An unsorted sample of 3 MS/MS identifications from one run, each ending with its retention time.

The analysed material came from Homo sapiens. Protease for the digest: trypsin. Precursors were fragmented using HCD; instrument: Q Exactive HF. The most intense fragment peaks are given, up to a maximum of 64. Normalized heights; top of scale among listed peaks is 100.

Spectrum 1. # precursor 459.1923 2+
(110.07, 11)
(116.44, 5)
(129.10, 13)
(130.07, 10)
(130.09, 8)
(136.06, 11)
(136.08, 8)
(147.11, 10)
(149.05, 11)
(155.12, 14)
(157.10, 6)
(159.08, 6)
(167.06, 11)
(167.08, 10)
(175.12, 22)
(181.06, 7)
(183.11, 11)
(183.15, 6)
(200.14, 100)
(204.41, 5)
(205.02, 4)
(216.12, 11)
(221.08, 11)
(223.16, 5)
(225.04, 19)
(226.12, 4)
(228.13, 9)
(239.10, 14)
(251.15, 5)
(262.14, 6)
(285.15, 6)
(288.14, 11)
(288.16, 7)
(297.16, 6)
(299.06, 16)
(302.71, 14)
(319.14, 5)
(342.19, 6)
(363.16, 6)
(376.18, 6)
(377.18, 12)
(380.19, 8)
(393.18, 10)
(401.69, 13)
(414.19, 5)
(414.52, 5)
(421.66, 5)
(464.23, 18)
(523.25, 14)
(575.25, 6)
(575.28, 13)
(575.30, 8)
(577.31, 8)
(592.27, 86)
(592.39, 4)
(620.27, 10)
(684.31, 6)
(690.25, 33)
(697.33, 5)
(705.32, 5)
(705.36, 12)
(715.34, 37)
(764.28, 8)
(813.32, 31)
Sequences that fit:
1. NIS(ph)FNDK, confident, 99%
Peak annotations:
- 147.11: y1
- 262.14: y2
- 376.18: y3
- 523.25: y4
- 690.25: y5
- 228.13: b2
- 129.10: y1-18
- 130.09: y1-17
- 592.27: y5-98
- 705.36: y6-98
- 297.16: b3-98
- 200.14: a2
Recorded at 50.8 min

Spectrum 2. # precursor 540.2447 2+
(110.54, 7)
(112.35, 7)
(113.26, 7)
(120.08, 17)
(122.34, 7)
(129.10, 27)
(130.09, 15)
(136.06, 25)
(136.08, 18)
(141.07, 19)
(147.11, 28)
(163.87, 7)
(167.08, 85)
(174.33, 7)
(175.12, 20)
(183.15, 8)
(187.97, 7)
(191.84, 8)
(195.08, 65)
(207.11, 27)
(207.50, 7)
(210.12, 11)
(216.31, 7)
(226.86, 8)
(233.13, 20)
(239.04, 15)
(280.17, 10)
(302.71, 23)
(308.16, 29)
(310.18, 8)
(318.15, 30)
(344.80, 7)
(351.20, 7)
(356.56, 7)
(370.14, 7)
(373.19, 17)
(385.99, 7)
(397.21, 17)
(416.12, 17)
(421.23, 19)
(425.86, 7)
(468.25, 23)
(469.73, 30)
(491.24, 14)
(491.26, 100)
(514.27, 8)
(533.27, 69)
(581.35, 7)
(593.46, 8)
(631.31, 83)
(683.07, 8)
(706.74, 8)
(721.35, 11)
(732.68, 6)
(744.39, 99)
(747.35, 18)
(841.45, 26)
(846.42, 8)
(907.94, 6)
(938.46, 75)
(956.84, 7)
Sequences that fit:
1. AS(ph)PLYASYK, confident, 99%
Peak annotations:
- 147.11: y1
- 310.18: y2
- 397.21: y3
- 468.25: y4
- 631.31: y5
- 744.39: y6
- 841.45: y7
- 421.23: y7^2
- 239.04: b2
- 129.10: y1-18
- 130.09: y1-17
- 141.07: b2-98
- 351.20: b4-98
- 514.27: b5-98
- 491.26: prec-98^2
- 136.08: imm Y
Recorded at 61.7 min

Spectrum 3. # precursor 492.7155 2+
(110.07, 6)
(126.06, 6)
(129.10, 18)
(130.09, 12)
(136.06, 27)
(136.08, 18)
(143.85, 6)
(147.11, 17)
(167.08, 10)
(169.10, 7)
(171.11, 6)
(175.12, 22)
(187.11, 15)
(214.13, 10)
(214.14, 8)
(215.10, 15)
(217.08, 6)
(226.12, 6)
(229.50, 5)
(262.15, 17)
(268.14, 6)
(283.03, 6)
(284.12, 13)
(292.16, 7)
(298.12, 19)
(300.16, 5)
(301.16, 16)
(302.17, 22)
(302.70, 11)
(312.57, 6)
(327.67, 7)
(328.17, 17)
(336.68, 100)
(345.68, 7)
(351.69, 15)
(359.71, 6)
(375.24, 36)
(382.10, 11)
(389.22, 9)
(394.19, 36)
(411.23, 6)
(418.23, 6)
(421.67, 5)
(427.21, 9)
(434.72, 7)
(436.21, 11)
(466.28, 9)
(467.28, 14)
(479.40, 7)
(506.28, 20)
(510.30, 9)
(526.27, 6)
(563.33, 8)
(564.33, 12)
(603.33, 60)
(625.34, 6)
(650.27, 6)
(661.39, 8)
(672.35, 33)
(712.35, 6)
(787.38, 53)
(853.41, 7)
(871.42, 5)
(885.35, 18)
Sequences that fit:
1. VDS(ph)PMLSR, confident, 99%
Peak annotations:
- 175.12: y1
- 262.15: y2
- 375.24: y3
- 506.28: y4
- 603.33: y5
- 302.17: y5^2
- 885.35: y7
- 215.10: b2
- 382.10: b3
- 672.35: y6-98
- 336.68: y6-98^2
- 787.38: y7-98
- 394.19: y7-98^2
- 284.12: b3-98
- 187.11: a2
- 283.03: int DS(ph)
Recorded at 45.8 min